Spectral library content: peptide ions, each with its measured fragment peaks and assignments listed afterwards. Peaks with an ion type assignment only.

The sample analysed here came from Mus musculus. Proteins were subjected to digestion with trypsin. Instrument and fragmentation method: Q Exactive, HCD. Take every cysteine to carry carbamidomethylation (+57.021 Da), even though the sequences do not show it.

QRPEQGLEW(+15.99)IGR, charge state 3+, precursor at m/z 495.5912
112.087 : 22 = immonium R-NH3
175.118 : 72 = y1
232.140 : 53 = y2
268.140 : 27 = b2-NH3
339.669 : 19 = b6-H2O^2
345.225 : 57 = y3
511.261 : 42 = b4
529.288 : 85 = y4-H2O
547.299 : 61 = y4
658.331 : 40 = y5-H2O
676.341 : 100 = y5
678.333 : 25 = b6-H2O
679.316 : 25 = b6-NH3
696.341 : 97 = b6
846.445 : 29 = y7
938.462 : 22 = b8
Confidence: good

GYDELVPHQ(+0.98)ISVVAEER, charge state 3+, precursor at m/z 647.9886
136.075 : 100 = immonium Y
175.118 : 26 = y1
193.096 : 50 = a2
221.091 : 14 = b2
304.161 : 11 = y2
358.160 : 17 = int DEL
504.240 : 10 = y4
584.798 : 22 = y10^2
603.310 : 10 = y5
633.327 : 25 = y11^2
789.409 : 22 = y7
902.494 : 24 = y8
1031.535 : 26 = y9
1265.653 : 30 = y11
Confidence: firm